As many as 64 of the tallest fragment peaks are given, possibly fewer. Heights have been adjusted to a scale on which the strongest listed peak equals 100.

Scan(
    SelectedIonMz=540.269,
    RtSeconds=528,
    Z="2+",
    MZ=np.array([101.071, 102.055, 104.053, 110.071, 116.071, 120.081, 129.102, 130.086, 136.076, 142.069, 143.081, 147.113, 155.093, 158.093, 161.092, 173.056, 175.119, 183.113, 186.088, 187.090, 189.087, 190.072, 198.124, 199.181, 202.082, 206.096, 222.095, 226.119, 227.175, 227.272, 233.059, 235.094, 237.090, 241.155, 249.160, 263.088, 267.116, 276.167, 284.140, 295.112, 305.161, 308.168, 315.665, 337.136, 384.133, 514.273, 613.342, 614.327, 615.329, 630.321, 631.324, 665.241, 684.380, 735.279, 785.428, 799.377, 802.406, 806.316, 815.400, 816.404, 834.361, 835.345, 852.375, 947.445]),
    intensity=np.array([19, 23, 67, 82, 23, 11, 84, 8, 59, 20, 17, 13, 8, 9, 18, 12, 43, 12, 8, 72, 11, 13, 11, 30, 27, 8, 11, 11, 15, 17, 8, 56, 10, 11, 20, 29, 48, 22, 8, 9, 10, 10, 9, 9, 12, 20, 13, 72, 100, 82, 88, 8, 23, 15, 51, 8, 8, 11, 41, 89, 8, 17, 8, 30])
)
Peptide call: MYTAVTTHR, probability 85%
Modified residues: none
Chemical formula: C46H74N14O14S
Calculated monoisotopic mass: 1078.5230 Da
Bond coverage: 5 of 8
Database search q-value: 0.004
Peptide ends: one end was not made by the enzyme
Peaks accounted for:
104.053,imm(M)
110.071,imm(H)
136.076,imm(Y)
158.093,y1-NH3
175.119,y1
267.116,a2
295.112,b2
514.273,y4
613.342,y5
684.380,y6
785.428,y7

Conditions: For digestion, trypsin was used. Fragmentation type: HCD.